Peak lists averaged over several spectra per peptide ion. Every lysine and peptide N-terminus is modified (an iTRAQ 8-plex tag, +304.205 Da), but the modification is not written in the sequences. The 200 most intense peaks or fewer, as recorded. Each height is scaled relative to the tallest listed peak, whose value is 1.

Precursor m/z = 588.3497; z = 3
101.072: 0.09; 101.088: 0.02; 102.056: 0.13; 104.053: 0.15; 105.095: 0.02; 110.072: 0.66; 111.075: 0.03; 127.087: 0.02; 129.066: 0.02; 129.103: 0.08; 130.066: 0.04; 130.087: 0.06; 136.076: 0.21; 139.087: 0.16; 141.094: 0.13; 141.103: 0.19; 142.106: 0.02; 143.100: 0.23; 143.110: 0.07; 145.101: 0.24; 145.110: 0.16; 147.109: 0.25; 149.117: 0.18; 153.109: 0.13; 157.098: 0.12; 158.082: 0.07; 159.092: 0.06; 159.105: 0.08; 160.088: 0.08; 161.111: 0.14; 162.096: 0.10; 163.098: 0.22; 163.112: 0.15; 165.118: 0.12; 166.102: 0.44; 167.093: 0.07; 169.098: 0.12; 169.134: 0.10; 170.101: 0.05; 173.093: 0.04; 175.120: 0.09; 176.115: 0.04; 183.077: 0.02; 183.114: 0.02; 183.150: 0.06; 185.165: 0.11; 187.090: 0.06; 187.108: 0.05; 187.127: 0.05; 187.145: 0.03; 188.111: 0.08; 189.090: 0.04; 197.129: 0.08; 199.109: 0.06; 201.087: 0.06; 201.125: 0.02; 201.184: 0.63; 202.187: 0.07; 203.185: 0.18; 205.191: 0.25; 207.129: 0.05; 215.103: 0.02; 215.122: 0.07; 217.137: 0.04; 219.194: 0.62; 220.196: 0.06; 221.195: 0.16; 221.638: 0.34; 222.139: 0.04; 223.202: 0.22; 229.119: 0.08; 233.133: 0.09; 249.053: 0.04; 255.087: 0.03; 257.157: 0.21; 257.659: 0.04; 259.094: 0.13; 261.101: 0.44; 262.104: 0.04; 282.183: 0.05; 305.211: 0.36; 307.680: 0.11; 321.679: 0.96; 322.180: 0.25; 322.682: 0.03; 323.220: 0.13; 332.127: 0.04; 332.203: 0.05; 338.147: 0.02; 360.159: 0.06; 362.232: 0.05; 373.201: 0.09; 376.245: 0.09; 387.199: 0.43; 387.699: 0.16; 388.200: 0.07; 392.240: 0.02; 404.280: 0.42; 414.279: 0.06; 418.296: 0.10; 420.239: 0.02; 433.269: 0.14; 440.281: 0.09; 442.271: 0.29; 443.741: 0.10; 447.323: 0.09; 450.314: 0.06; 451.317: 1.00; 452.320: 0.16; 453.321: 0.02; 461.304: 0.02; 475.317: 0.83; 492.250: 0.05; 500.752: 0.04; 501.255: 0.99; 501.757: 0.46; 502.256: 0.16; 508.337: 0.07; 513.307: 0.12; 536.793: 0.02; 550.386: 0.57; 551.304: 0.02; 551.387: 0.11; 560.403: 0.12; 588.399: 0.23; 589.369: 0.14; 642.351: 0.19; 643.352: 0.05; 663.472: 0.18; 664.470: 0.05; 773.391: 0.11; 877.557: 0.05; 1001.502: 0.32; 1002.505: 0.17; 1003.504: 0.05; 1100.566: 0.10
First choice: HAEMLDVIVK (99%)
PTMs: only the fixed ones; Intensity explained: 45%; Cleavages seen: 9 of 9; Species: Escherichia coli; Stretches of unproven order: none
Labelled peaks: 102.056 is Imm-E; 104.053 is Imm-M; 110.072 is Imm-H; 111.075 is Imm-H M+1; 221.638 is b1++; 222.139 is b1++ M+1; 257.157 is b2++; 257.659 is b2++ M+1; 305.211 is tag ion; 321.679 is b3++; 322.180 is b3++ M+1; 322.682 is b3++ M+2; 332.127 is int. AEM; 360.159 is int. MLD; 387.199 is b4++; 387.699 is b4++ M+1; 388.200 is b4++ M+2; 414.279 is a1; 442.271 is b1; 443.741 is b5++; 451.317 is y1; 452.320 is y1 M+1; 453.321 is y1 M+2; 492.250 is b6-H2O++; 501.255 is b6++; 501.757 is b6++ M+1; 502.256 is b6++ M+2; 513.307 is b2; 550.386 is y2; 551.387 is y2 M+1; 642.351 is b3; 643.352 is b3 M+1; 663.472 is y3; 664.470 is y3 M+1; 773.391 is b4; 877.557 is y5; 1001.502 is b6; 1002.505 is b6 M+1; 1003.504 is b6 M+2; 1100.566 is b7

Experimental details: The sample was sourced from Escherichia coli. The peptide ions were fragmented by HCD.